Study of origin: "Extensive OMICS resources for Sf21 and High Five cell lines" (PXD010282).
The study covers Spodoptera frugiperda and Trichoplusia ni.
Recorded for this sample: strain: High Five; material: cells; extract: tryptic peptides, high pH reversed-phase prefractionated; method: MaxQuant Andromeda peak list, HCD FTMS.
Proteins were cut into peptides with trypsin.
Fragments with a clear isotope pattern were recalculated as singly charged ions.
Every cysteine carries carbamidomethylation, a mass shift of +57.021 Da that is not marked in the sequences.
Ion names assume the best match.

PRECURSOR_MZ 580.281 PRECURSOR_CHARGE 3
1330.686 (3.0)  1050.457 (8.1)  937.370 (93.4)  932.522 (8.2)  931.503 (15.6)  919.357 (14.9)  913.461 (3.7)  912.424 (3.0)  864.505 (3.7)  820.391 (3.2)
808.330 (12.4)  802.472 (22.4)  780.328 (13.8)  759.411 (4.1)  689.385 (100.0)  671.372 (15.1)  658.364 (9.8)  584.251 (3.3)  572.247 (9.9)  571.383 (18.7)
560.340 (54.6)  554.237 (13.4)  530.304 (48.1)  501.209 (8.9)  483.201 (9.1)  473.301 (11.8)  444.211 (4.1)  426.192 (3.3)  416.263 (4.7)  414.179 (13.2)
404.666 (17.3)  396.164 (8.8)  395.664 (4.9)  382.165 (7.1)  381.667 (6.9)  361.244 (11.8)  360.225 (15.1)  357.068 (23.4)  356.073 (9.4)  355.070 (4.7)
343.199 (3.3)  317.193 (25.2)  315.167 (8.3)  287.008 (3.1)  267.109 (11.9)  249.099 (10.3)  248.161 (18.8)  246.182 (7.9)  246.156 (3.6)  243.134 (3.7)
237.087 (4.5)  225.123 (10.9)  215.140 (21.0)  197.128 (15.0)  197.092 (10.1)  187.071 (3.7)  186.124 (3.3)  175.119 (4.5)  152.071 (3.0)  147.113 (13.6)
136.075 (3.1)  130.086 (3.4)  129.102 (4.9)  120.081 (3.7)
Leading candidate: unidentified
Measured neutral mass: 1737.821 Da